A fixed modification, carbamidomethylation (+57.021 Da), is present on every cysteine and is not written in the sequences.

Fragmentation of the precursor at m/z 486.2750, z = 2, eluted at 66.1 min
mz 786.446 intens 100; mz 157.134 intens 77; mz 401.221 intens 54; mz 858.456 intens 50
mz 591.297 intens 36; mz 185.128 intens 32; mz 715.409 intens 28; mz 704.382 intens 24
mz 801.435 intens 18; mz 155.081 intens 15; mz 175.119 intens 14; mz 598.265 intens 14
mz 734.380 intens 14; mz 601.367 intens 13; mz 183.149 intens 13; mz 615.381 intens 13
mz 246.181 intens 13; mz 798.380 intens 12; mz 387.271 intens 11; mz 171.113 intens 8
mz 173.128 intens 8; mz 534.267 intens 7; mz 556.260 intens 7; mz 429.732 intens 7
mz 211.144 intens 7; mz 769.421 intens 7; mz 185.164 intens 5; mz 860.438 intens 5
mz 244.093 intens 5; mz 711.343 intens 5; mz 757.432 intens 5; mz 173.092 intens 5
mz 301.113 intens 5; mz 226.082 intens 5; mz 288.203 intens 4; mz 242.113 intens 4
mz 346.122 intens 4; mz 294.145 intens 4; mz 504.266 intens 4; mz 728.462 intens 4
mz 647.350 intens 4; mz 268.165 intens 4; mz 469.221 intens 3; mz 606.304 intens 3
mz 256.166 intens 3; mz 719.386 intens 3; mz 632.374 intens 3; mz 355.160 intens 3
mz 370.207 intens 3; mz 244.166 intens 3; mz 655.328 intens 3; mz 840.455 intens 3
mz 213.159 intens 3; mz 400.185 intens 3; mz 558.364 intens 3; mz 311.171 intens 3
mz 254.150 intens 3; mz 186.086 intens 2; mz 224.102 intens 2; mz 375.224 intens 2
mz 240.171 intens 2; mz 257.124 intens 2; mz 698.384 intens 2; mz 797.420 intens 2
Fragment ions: 246.181 is y_2; 375.224 is y_3; 504.266 is y_4; 591.297 is y_5; 704.382 is y_6; 801.435 is y_7; 401.221 is y_7++; 858.456 is y_8; 429.732 is y_8++; 171.113 is b_2; 268.165 is b_3; 240.171 is a_3; 346.122 is internal SEE; 556.260 is internal PLSEE; 655.328 is internal PLSEEV
Assignment: IGPLSEEVK - confident
Mods: none | Precursor error: +2.0 ppm | Bonds covered: 7 of 8 | Protein match: Universal stress protein Aq_178 (aq_178, O66565) | Protein positions: 91-99 | Observed mass: 970.535 Da | Residues the ladder does not order: V8-K9

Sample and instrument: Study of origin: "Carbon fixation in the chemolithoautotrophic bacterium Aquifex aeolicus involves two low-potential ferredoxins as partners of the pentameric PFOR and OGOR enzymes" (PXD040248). The biological source of the sample is Aquifex aeolicus. Sample details: strain: VF5; material: cells; medium: SME mineral medium with thiosulfate under H2/CO2; time: late exponential phase; extract: total protein extract (5% SDS), S-Trap digestion. Enzymatic digestion was performed using trypsin. Setup: Q Exactive, HCD.